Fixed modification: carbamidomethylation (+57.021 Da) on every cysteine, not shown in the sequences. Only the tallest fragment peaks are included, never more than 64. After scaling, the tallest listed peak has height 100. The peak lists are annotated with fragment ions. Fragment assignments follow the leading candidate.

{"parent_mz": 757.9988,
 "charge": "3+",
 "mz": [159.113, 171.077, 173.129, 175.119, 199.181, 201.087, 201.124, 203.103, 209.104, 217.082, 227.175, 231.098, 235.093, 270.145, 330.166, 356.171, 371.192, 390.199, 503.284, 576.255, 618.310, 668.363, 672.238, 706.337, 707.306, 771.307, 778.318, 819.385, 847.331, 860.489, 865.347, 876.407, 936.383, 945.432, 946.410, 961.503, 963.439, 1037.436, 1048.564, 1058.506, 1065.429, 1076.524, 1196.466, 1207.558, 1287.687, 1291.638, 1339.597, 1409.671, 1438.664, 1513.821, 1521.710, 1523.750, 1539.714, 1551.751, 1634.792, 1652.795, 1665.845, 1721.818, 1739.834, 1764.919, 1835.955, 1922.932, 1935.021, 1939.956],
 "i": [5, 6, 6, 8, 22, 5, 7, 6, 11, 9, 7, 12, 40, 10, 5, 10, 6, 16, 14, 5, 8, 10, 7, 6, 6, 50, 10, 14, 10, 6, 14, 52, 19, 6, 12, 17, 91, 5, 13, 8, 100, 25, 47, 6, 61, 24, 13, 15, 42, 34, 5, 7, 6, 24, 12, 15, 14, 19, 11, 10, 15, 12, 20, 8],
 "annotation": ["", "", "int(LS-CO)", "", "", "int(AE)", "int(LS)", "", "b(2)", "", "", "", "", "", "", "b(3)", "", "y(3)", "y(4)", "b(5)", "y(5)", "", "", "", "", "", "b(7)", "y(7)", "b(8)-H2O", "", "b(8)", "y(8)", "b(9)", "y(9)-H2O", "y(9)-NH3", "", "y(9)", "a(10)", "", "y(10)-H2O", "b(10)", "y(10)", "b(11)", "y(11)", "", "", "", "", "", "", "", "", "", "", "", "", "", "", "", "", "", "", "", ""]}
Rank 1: AHFGYSDSAEMLSGNSDLNEK
P(correct): 99%
Mods: none
Chemical formula: C95H142N26O37S
Monoisotopic mass: 2270.9750 Da
Error: -0.2 ppm
Share of listed intensity explained: 45%
Cleavages seen: 14 of 20
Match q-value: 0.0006
Measured neutral mass: 2270.975 Da
Residues whose order the peaks leave open: A1-H2, G4-Y5, S6-D7, N15-S16, N19-K21

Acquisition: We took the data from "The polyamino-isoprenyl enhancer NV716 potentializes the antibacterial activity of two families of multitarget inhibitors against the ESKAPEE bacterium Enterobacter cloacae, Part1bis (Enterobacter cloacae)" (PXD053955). In terms of species, the sample is from Enterobacter cloacae. Experimental condition: strain: ATCC 23355; material: cell lysate; extract: streptavidin enrichment of click-labelled proteins. Protein cleavage by trypsin. The data come from Q Exactive Plus. Fragment m/z values are singly charged equivalents where a charge could be assigned, and as recorded otherwise.